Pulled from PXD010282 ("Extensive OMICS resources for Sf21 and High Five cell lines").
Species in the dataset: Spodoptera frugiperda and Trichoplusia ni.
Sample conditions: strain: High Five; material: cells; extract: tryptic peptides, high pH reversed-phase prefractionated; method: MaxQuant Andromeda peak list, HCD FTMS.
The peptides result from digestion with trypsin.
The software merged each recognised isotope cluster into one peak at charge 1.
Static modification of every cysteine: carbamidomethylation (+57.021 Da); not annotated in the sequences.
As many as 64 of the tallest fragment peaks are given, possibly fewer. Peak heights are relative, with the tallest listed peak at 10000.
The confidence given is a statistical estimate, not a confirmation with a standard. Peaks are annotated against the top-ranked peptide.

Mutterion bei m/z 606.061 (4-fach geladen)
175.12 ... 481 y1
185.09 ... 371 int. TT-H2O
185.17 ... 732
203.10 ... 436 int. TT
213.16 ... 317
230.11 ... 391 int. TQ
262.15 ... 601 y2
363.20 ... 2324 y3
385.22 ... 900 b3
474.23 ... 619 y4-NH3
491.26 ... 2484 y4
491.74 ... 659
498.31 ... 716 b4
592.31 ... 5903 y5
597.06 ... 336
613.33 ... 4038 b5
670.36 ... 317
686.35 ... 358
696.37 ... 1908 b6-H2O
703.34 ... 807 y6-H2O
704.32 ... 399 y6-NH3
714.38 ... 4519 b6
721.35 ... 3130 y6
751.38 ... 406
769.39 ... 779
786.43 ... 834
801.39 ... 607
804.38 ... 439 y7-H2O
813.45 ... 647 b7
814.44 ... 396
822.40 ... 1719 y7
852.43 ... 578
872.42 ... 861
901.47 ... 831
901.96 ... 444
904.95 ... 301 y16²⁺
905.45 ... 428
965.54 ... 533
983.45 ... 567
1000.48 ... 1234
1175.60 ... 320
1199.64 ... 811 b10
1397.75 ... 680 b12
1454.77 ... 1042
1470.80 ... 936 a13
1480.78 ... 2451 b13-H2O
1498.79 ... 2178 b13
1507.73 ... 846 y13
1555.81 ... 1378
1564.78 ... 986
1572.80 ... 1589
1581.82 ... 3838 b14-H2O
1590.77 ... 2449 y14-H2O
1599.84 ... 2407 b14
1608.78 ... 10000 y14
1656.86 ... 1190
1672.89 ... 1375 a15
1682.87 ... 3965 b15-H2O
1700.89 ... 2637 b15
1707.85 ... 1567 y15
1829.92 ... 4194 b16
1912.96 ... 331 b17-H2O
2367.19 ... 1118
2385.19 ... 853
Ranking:
1. RDLIDTVTERPTTTTETQTSR - confident
PTMs: none | Calculated mass: 2420.2143 Da | Backbone bonds with an ion: 16 of 20 | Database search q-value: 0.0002 | Species: Trichoplusia ni | Residues the ladder does not order: R1-L3, E9-R10, P11-T12